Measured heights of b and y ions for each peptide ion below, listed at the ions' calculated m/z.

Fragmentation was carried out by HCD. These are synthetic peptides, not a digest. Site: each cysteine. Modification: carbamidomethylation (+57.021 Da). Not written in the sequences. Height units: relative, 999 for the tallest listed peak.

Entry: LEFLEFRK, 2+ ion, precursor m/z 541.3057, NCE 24
147.113	49	y1
243.134	805	b2
303.214	38	y2
346.708	7	y5^2
390.202	275	b3
420.242	982	y6^2
450.282	195	y3
468.253	27	b7^2
484.764	304	y7^2
503.286	55	b4
579.325	427	y4
632.329	34	b5
692.409	371	y5
839.477	999	y6
935.499	65	b7
968.520	124	y7

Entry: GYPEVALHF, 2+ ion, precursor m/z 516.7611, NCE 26
166.086	11	y1
221.092	36	b2
303.145	22	y2
318.145	3	b3
406.719	999	y7^2
416.229	7	y3
447.187	3	b4
487.266	16	y4
546.256	3	b5
586.335	49	y5
715.377	32	y6
812.430	183	y7
867.436	2	b8

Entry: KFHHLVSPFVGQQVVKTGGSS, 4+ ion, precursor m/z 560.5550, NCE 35
106.050	240	y1
193.082	76	y2
381.724	35	b6^2
398.226	23	b10^3
408.173	146	y5
417.233	33	b11^3
425.240	209	b7^2
473.767	262	b8^2
536.267	442	y6
547.301	999	b9^2
550.288	98	b4
596.835	437	b10^2
611.349	42	b16^3
625.346	243	b11^2
635.336	769	y7
663.373	89	b5
689.375	143	b12^2
704.373	96	y20^3
734.404	346	y8
753.404	98	b13^2
762.441	160	b6
849.473	151	b7
862.463	95	y9
1093.594	136	b9
1192.663	31	b10

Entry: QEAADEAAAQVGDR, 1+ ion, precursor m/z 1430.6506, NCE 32
175.119	442	y1
258.108	39	b2
290.146	12	y2
329.146	33	b3
347.167	47	y3
400.183	35	b4
446.236	73	y4
515.210	16	b5
574.294	42	y5
644.252	28	b6
645.331	78	y6
715.289	42	b7
716.369	54	y7
786.326	70	b8
787.406	347	y8
857.364	59	b9
916.448	999	y9
985.422	46	b10
1031.475	71	y10
1084.491	50	b11
1102.512	36	y11
1173.549	257	y12
1256.539	61	b13

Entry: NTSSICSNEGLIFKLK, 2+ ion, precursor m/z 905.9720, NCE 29
147.113	302	y1
216.098	440	b2
260.197	201	y2
388.292	203	y3
535.360	348	y4
648.444	288	y5
798.427	482	y14^2
832.919	206	b15^2
1061.635	214	y9
1148.667	221	y10
1308.698	999	y11
1508.814	331	y13

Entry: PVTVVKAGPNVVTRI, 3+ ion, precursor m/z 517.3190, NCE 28
197.128	201	b2
244.663	2	y4^2
288.203	4	y2
298.176	52	b3
376.737	3	b8^2
389.251	16	y3
397.245	16	b4
399.745	18	y7^2
463.775	3	y9^2
482.285	6	b10^2
488.319	52	y4
496.313	8	b5
527.822	110	y10^2
531.819	6	b11^2
577.356	198	y11^2
587.388	14	y5
626.890	114	y12^2
677.414	999	y13^2
701.430	7	y6
726.948	164	y14^2
752.466	4	b8
798.483	27	y7
855.505	80	y8
926.542	98	y9
1054.637	31	y10
1153.705	11	y11

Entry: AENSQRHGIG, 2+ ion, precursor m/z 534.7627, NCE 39
201.087	598	b2
383.204	320	y4
412.194	165	b7^2
434.723	155	y8^2
440.705	538	b8^2
499.244	166	y9^2
539.305	230	y5
667.363	316	y6
686.322	240	b6
754.395	437	y7
868.438	999	y8
880.402	151	b8

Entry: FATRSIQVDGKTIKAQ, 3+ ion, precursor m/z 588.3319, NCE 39
147.076	999	y1
218.114	397	y2
219.113	303	b2
230.150	27	y4^2
282.150	63	b5^2
320.160	31	b3
338.692	64	b6^2
344.721	28	y6^2
346.208	911	y3
373.232	104	y7^2
402.722	94	b7^2
430.745	24	y8^2
452.256	19	b8^2
459.293	255	y4
476.262	219	b4
544.309	33	y10^2
560.340	395	y5
563.294	360	b5
602.328	24	b11^2
652.852	180	b12^2
676.378	738	b6
688.435	60	y6
745.457	143	y7
773.441	25	b14^2
804.436	904	b7
808.460	49	y15^2
808.960	38	b15^2
860.484	158	y8
903.505	128	b8
959.552	46	y9
1018.532	623	b9
1075.553	194	b10
1203.648	62	b11

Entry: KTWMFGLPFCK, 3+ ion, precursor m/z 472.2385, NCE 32
147.113	39	y1
230.150	19	b2
276.136	571	y4^2
307.143	539	y2
332.678	7	y5^2
347.673	4	b5^2
361.189	5	y6^2
376.183	9	b6^2
416.229	15	b3
454.212	303	y3
481.252	3	b8^2
547.270	163	b4
551.265	999	y4
664.349	19	y5
694.338	21	b5
721.370	67	y6
751.360	324	b6
864.444	35	b7
868.439	12	y7

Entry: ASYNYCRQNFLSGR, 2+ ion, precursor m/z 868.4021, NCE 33
159.076	178	b2
175.119	929	y1
232.140	436	y2
319.172	878	y3
322.140	94	b3
432.257	480	y4
436.183	343	b4
489.267	172	y8^2
569.283	172	y9^2
579.243	69	b9^2
579.325	483	y5
599.246	299	b5
650.814	193	y10^2
652.777	201	b10^2
693.368	596	y6
707.836	200	y11^2
781.346	162	b13^2
789.368	355	y12^2
821.426	999	y7
832.884	196	y13^2
915.378	368	b7
1043.436	185	b8
1157.479	321	b9
1304.548	324	b10
1417.632	408	b11
1504.664	67	b12
1561.685	238	b13

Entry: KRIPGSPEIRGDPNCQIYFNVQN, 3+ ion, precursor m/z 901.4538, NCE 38
133.061	102	y1
261.119	145	y2
285.203	149	b2
398.287	63	b3
433.248	29	b8^2
552.362	24	b5
567.841	41	b10^2
596.352	44	b11^2
653.865	999	b12^2
702.391	41	b13^2
759.413	260	b14^2
839.428	106	b15^2
865.489	110	b8
903.457	417	b16^2
959.999	123	b17^2
1041.531	125	b18^2
1172.087	70	b20^2
1306.723	74	b12